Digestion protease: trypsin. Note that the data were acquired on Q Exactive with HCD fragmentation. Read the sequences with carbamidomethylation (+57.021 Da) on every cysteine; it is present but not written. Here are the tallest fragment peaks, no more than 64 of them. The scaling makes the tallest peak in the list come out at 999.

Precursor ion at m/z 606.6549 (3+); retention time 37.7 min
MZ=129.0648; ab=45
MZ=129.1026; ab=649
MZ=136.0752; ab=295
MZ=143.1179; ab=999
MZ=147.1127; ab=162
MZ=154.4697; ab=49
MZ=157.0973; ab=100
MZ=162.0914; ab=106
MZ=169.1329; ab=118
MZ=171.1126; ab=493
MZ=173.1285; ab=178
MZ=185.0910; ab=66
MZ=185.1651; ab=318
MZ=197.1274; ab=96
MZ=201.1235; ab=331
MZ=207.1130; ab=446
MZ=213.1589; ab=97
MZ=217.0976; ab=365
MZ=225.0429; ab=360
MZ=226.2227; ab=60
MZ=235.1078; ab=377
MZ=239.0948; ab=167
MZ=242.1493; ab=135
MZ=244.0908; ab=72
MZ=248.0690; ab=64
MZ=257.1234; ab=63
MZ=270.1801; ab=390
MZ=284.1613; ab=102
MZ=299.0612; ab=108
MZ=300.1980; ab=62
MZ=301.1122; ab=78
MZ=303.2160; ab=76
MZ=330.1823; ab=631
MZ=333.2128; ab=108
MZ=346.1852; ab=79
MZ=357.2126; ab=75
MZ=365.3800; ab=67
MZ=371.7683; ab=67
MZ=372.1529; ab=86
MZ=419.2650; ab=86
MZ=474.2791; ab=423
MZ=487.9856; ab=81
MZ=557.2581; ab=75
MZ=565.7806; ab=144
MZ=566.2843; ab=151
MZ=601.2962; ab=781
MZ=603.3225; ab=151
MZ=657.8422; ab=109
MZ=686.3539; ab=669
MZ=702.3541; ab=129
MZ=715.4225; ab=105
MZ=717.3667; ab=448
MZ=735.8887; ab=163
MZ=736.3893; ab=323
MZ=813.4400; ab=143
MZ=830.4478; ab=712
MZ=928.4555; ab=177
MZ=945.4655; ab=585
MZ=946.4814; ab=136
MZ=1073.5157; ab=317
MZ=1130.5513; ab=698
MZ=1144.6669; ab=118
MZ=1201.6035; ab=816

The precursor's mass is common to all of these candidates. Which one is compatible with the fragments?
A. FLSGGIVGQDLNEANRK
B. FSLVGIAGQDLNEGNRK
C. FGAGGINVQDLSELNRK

B, that is, FSLVGIAGQDLNEGNRK.

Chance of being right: 0.99
Ion assignments: internal AG at 129.0648, y1-H2O at 129.1026, internal GI-CO at 143.1179, y1 at 147.1127, internal VG at 157.0973, internal GI at 171.1126, internal SL-CO at 173.1285, internal LV-CO at 185.1651, internal SL at 201.1235, a2 at 207.1130, internal LV at 213.1589, b2-H2O at 217.0976, b2 at 235.1078, internal GIA at 242.1493, internal QD at 244.0908, internal AGQ at 257.1234, internal LVG at 270.1801, internal GQD at 301.1122, y2 at 303.2160, b3-H2O at 330.1823, internal SLVG at 357.2126, internal AGQD at 372.1529, y4 at 474.2791, y10(2+) at 565.7806, y10(2+) 13C at 566.2843, y11(2+) at 601.2962, y5 at 603.3225, y12(2+) at 657.8422, y13(2+) at 686.3539, y6 at 717.3667, y14(2+) at 735.8887, y7 at 830.4478, y8-NH3 at 928.4555, y8 at 945.4655, y10 at 1130.5513, y11 at 1201.6035